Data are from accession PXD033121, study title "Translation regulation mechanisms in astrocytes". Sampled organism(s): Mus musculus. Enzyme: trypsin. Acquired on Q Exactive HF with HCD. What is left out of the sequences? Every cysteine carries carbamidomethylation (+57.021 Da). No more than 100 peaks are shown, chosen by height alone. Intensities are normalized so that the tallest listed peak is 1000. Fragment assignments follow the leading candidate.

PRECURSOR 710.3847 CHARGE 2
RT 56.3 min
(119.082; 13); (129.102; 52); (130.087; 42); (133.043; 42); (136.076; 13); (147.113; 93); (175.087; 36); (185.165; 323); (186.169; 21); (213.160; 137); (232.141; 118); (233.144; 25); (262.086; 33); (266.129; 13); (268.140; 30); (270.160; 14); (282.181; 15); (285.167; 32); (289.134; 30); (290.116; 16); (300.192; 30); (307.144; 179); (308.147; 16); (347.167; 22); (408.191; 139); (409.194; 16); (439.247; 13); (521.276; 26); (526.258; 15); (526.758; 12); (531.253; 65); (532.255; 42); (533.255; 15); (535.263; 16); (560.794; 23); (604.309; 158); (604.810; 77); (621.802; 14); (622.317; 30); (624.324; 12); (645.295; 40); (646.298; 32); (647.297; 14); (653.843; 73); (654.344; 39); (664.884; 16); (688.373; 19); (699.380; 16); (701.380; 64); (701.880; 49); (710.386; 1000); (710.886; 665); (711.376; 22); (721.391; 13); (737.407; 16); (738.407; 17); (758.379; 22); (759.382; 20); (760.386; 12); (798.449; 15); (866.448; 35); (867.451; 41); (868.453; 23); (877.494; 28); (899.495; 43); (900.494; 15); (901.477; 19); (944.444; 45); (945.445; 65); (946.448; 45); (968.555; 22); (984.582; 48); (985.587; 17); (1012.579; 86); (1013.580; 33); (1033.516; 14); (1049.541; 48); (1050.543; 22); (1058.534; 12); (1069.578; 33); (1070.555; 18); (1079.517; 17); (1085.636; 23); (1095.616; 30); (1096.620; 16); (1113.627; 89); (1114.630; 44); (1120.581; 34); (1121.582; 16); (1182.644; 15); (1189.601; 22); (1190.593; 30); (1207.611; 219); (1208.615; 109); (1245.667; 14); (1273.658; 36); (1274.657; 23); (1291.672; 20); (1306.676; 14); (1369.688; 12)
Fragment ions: 129.102: y1-H2O, 130.087: y1-NH3, 133.043: immonium C(cam), 147.113: y1, 185.165: a2, 186.169: a2 isotope, 213.160: b2, 262.086: TC internal, 282.181: b3-H2O, 289.134: y2-H2O, 290.116: y2-NH3, 300.192: b3, 307.144: y2, 308.147: y2 isotope, 408.191: y3, 409.194: y3 isotope, 439.247: y7^2+, 521.276: y4, 560.794: y10^2+, 604.309: y11^2+, 604.810: y11^2+ isotope, 622.317: y5, 653.843: y12^2+, 654.344: y12^2+ isotope, 699.380: b7, 701.380: prec-H2O^2+, 701.880: prec-H2O^2+ isotope, 710.386: prec^2+, 710.886: prec^2+ isotope, 721.391: y6, 798.449: b8, 877.494: y7, 899.495: b9, 900.494: b9 isotope, 984.582: a10, 985.587: a10 isotope, 1012.579: b10, 1013.580: b10 isotope, 1049.541: y9, 1050.543: y9 isotope, 1085.636: a11, 1095.616: b11-H2O, 1096.620: b11-H2O isotope, 1113.627: b11, 1114.630: b11 isotope, 1120.581: y10, 1121.582: y10 isotope, 1189.601: y11-H2O, 1190.593: y11-NH3, 1207.611: y11, 1208.615: y11 isotope, 1245.667: a12, 1273.658: b12, 1274.657: b12 isotope, 1306.676: y12
Candidate: LVSAGDRVTITCK
Confidence in the match: 0.99
Chemical formula: C59H106N18O20S
Monoisotopic mass: 1418.7551 Da
Precursor error: -0.2 ppm
Backbone bonds with an ion: 11 of 12
Neutral mass: 1418.755 Da
Order not shown by the fragments: G5-D6